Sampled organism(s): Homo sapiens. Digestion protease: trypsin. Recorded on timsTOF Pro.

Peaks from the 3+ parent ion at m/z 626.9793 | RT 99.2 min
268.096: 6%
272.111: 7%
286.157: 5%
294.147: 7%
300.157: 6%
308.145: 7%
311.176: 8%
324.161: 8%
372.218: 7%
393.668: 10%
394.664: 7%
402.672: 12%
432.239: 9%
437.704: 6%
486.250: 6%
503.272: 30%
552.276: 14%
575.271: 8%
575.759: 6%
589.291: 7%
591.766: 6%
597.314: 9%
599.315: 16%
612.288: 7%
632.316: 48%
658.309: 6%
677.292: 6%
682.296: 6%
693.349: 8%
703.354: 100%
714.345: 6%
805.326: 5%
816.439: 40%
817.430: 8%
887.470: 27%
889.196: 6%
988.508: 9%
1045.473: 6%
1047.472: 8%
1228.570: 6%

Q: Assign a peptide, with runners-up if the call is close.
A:
1. AVC(pam)MLSNTTAIAEAWAR (confidence 99%)

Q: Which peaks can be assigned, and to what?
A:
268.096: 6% [?]
272.111: 7% [?]
286.157: 5% [?]
294.147: 7% [?]
300.157: 6% [?]
308.145: 7% [y5-NH3 2+]
311.176: 8% [?]
324.161: 8% [?]
372.218: 7% [?]
393.668: 10% [?]
394.664: 7% [?]
402.672: 12% [?]
432.239: 9% [y3]
437.704: 6% [?]
486.250: 6% [y4-NH3]
503.272: 30% [y4]
552.276: 14% [?]
575.271: 8% [?]
575.759: 6% [?]
589.291: 7% [b5]
591.766: 6% [?]
597.314: 9% [?]
599.315: 16% [?]
612.288: 7% [?]
632.316: 48% [y5]
658.309: 6% [b6-H2O]
677.292: 6% [?]
682.296: 6% [?]
693.349: 8% [y13-H2O 2+]
703.354: 100% [y6]
714.345: 6% [?]
805.326: 5% [?]
816.439: 40% [y7]
817.430: 8% [?]
887.470: 27% [y8]
889.196: 6% [?]
988.508: 9% [y9]
1045.473: 6% [b10-H2O]
1047.472: 8% [?]
1228.570: 6% [?]